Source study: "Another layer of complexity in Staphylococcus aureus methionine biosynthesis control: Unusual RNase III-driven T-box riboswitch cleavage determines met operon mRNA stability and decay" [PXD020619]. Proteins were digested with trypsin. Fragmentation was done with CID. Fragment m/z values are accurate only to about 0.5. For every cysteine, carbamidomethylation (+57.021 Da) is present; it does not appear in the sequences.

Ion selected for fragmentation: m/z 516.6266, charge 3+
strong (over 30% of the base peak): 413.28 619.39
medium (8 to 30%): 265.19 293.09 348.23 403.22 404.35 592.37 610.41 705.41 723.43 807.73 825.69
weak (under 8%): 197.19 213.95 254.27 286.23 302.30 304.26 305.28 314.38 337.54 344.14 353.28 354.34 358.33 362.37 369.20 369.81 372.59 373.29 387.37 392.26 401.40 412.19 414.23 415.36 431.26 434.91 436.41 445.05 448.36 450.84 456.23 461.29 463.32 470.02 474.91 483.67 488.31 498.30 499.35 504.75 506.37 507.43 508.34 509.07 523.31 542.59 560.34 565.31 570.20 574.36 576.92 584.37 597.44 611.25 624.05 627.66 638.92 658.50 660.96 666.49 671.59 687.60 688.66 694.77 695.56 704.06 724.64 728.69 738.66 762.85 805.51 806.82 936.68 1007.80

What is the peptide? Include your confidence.
YEVMSIPTLIVFK[+8.0142]
Confidence: 99%

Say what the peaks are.
302.30 -> y2 +FK[+8.0142], 401.40 -> y3 +V, 627.66 -> y5 +LI, 825.69 -> y7 +PT, 413.28 -> y7^2, 470.02 -> y8^2 +I, 293.09 -> b2 +YE, 392.26 -> b3 +V, 610.41 -> b5 +MS, 723.43 -> b6 +I, 362.37 -> b6^2, 807.73 -> y7-18, 404.35 -> y7-18^2, 619.39 -> y11-18^2, 592.37 -> b5-18, 705.41 -> b6-18, 353.28 -> b6-18^2, 265.19 -> a2, 611.25 -> b5 iso1

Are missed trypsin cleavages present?
Missed cleavages: none.

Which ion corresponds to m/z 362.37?
m/z 362.37 is labelled b6^2, which refers to the first 6 residues (YEVMSI), charge 2+.

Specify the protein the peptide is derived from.
Thioredoxin (trxA, P0A0K6), residues 67 to 79 (other genes whose proteins hold it: 1).